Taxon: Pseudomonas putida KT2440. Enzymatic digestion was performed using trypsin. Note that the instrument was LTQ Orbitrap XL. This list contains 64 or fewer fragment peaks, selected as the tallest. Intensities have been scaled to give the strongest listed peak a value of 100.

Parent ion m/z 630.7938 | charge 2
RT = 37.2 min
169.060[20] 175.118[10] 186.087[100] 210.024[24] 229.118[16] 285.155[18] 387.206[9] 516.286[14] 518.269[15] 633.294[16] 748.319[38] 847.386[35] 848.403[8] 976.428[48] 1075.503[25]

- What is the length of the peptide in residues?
  A total of 11 residues.

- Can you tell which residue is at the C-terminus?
  It is arginine (R).

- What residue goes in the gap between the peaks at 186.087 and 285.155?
  Observed 99.068, residue mass 99.068, matched to valine (V).

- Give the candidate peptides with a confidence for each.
  GQVEVDDSQQR [99%]

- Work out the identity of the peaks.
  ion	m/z
y1	175.118
y4	518.269
y5	633.294
y6	748.319
y7	847.386
y8	976.428
y9	1075.503
b2	186.087
b3	285.155
b2-NH3	169.060
int VE	229.118

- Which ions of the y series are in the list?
  y1, y4, y5, y6, y7, y8 and y9.